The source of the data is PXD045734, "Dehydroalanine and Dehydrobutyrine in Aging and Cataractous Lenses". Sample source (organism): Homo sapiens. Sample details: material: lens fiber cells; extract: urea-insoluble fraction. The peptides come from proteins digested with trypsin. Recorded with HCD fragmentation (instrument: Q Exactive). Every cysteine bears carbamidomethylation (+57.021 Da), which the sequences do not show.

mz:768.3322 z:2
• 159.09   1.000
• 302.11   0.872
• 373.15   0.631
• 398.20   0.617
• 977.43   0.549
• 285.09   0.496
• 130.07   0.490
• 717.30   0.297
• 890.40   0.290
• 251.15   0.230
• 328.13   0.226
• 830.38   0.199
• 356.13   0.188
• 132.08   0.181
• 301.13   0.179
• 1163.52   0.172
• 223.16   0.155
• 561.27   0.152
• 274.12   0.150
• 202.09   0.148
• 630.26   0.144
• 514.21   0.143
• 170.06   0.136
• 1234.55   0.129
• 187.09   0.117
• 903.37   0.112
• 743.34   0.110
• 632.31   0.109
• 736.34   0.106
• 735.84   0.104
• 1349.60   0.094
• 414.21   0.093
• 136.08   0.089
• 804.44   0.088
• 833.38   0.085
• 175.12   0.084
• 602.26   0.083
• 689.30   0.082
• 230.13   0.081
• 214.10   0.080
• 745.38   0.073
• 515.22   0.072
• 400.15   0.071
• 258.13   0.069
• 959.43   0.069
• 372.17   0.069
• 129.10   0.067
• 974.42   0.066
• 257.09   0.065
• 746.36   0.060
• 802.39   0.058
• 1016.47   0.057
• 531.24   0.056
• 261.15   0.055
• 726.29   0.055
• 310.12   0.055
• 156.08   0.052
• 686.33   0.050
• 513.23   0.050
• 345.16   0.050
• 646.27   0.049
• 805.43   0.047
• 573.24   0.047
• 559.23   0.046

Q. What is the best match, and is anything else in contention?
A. WDAWSGSNAYHIE
Reliability: confident, 99%

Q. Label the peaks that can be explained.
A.
  136.08 imm. Y
  159.09 imm. W
  223.16 int(HI-CO)
  230.13 int(AW-CO)
  251.15 int(HI)
  258.13 int(AW)
  261.15 y2+
  274.12 a2+
  301.13 int(YH)
  302.11 b2+
  345.16 a3+
  372.17 int(AYH)
  373.15 b3+
  398.20 y3+
  414.21 int(YHI)
  531.24 a4+
  559.23 b4+
  561.27 y4+
  632.31 y5+
  646.27 b5+
  746.36 y6+
  833.38 y7+
  890.40 y8+
  959.43 y9-H2O+
  977.43 y9+
  1163.52 y10+
  1234.55 y11+
  1349.60 y12+